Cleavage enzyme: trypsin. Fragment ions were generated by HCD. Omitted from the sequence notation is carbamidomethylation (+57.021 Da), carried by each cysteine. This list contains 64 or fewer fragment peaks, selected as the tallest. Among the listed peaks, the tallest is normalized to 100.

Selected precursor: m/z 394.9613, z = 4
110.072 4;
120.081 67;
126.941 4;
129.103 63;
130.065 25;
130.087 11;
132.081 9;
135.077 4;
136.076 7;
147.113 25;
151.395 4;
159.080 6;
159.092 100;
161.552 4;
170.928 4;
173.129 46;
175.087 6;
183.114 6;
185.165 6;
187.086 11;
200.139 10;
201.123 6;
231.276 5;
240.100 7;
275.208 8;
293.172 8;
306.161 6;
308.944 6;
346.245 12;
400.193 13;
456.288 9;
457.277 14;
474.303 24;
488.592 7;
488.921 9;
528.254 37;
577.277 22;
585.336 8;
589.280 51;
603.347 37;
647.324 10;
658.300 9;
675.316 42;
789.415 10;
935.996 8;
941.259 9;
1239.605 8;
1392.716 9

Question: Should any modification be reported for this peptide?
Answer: None to report.

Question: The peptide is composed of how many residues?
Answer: Residues: 12.

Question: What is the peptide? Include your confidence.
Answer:
1. INREQFWEQAKK | very strong

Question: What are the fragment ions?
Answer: Imm-F = 120.081 | y1-H2O = 129.103 | y1-NH3 = 130.087 | y1 = 147.113 | Imm-W = 159.092 | a2 = 200.139 | y2 = 275.208 | y5-H2O++ = 293.172 | y3 = 346.245 | int. NRE = 400.193 | y4-NH3 = 457.277 | y4 = 474.303 | int. NREQ = 528.254 | y5-H2O = 585.336 | y5 = 603.347